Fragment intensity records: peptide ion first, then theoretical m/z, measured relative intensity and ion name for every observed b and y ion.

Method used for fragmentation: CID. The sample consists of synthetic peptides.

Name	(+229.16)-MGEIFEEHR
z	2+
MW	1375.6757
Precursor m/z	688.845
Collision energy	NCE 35
312.178: 0.586 y2
359.169: 0.067 y5^2
361.211: 0.107 b1
415.711: 0.067 y6^2
418.232: 0.067 b2
441.220: 0.213 y3
508.743: 0.040 y8^2
547.275: 0.400 b3
570.263: 0.067 y4
601.789: 0.240 b8^2
660.359: 0.867 b4
717.331: 0.200 y5
807.427: 0.187 b5
830.416: 0.253 y6
936.470: 0.547 b6
959.458: 0.027 y7
1016.480: 0.280 y8
1065.512: 1.000 b7
1202.571: 0.347 b8

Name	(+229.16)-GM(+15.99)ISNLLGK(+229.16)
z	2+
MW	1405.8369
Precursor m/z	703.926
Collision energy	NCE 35
433.297: 1.000 y2
546.381: 0.500 y3
860.540: 0.500 y6
974.554: 0.500 b7

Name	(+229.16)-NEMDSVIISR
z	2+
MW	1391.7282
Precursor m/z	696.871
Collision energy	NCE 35
262.151: 0.020 y2
344.213: 0.070 b1
375.235: 0.020 y3
473.256: 0.190 b2
488.319: 0.050 y4
525.268: 0.030 y9^2
587.388: 0.030 y5
604.296: 0.070 b3
674.420: 1.000 y6
719.323: 0.760 b4
789.446: 0.100 y7
806.355: 0.100 b5
905.424: 0.280 b6
920.487: 0.250 y8
1018.508: 0.300 b7
1049.530: 0.120 y9
1131.592: 0.140 b8
1218.624: 0.100 b9

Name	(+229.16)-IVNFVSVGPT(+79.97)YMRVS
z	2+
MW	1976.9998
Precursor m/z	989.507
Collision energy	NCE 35
343.254: 0.140 b1
361.219: 0.050 y3
442.323: 0.150 b2
467.199: 0.020 y7^2
492.260: 0.110 y4
545.244: 0.030 y9^2
556.366: 0.140 b3
588.760: 0.040 y10^2
638.294: 0.030 y11^2
655.323: 0.510 y5
703.434: 0.230 b4
711.828: 0.030 y12^2
768.849: 0.060 y13^2
802.502: 0.550 b5
818.384: 0.080 y14^2
836.337: 0.080 y6
887.452: 1.000 b13^2
889.534: 0.400 b6
933.390: 0.790 y7
936.986: 0.540 b14^2
988.603: 0.020 b7
990.411: 0.040 y8
1045.624: 0.310 b8
1089.480: 0.060 y9
1142.677: 0.030 b9
1176.512: 0.150 y10
1275.580: 0.040 y11
1323.691: 0.020 b10
1422.649: 0.050 y12
1486.754: 0.020 b11
1536.692: 0.050 y13
1617.795: 0.050 b12
1635.760: 0.060 y14

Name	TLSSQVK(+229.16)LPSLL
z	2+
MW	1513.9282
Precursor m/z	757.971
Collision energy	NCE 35
245.186: 0.020 y2
429.271: 0.500 y4
487.298: 0.020 b7^2
499.844: 0.010 y7^2
517.262: 0.020 b5
542.355: 0.210 y5
543.840: 0.070 b8^2
563.873: 0.030 y8^2
592.366: 0.050 b9^2
607.390: 0.050 y9^2
616.330: 0.070 b6
635.882: 0.180 b10^2
650.906: 0.120 y10^2
692.424: 0.740 b11^2
707.448: 0.020 y11^2
899.613: 0.380 y6
973.588: 0.270 b7
998.681: 0.130 y7
1086.672: 1.000 b8
1126.740: 0.020 y8
1213.772: 0.010 y9
1300.804: 0.020 y10

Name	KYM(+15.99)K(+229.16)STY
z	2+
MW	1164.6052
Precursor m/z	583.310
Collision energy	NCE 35
182.081: 0.309 y1
283.129: 0.015 y2
292.166: 0.456 b2
364.213: 0.338 y4^2
370.161: 0.029 y3
398.733: 0.059 b4^2
437.731: 0.074 y5^2
439.201: 0.529 b3
492.773: 1.000 b6^2
519.262: 0.515 y6^2
727.419: 0.441 y4
796.459: 0.029 b4
984.539: 0.529 b6

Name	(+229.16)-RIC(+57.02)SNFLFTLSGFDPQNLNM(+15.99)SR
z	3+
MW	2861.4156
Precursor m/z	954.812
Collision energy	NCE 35
488.237: 0.174 y8^2
504.268: 0.087 b6^2
523.229: 0.087 y4
545.751: 0.043 y9^2
560.810: 0.174 b7^2
634.345: 0.217 b8^2
636.313: 0.087 y5
684.868: 0.391 b9^2
691.312: 0.043 y12^2
741.410: 0.348 b10^2
750.356: 0.130 y6
784.926: 0.609 b11^2
798.378: 0.130 y14^2
813.437: 0.304 b12^2
860.461: 0.130 b5
871.912: 0.087 y15^2
878.415: 0.304 y7
886.971: 0.522 b13^2
928.454: 0.217 y16^2
944.485: 0.739 b14^2
975.468: 1.000 y8
1001.988: 0.043 y17^2
1007.529: 0.087 b6
1057.041: 0.087 b16^2
1059.010: 0.043 y18^2
1090.495: 0.217 y9
1114.062: 0.043 b17^2
1120.614: 0.087 b7
1170.604: 0.217 b18^2
1227.625: 0.087 b19^2
1237.563: 0.130 y10
1267.682: 0.087 b8
1294.584: 0.217 y11
1301.143: 0.043 b20^2
1344.659: 0.087 b21^2
1368.730: 0.087 b9
1381.616: 0.217 y12
1481.814: 0.087 b10
1494.701: 0.043 y13
1887.963: 0.087 b14

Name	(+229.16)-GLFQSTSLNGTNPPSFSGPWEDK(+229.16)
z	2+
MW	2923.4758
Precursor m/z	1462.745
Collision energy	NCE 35
491.303: 0.050 y2
547.344: 0.110 b3
620.345: 0.080 y3
675.403: 0.180 b4
762.435: 0.090 b5
806.425: 0.050 y4
845.917: 0.040 y13^2
863.482: 0.110 b6
903.477: 0.190 y5
931.450: 0.010 y15^2
950.514: 0.150 b7
960.499: 0.200 y6
1031.508: 0.020 y17^2
1047.531: 0.330 y7
1063.599: 0.140 b8
1082.031: 0.060 y18^2
1177.641: 0.310 b9
1194.599: 0.210 y8
1234.663: 0.080 b10
1263.111: 0.030 y21^2
1281.631: 0.290 y9
1319.653: 0.040 y22^2
1335.711: 0.310 b11
1378.684: 0.300 y10
1449.754: 0.720 b12
1475.737: 1.000 y11
1546.806: 0.080 b13
1589.780: 0.200 y12
1690.827: 0.090 y13
1730.891: 0.130 b15
1747.849: 0.230 y14
1861.892: 0.110 y15
1877.959: 0.130 b16
1964.992: 0.040 b17
1974.976: 0.010 y16

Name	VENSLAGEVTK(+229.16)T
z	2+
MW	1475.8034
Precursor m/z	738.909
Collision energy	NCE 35
229.118: 0.010 b2
343.161: 0.020 b3
430.193: 0.010 b4
477.323: 0.100 y2
543.277: 0.050 b5
567.832: 0.010 y9^2
578.371: 0.180 y3
614.314: 0.080 b6
624.854: 0.040 y10^2
671.336: 0.060 b7
677.440: 0.120 y4
679.380: 1.000 b11^2
689.375: 0.140 y11^2
800.378: 0.050 b8
806.482: 0.030 y5
863.504: 0.210 y6
899.447: 0.050 b9
934.541: 0.160 y7
1000.495: 0.050 b10
1047.625: 0.030 y8
1134.657: 0.020 y9
1248.700: 0.020 y10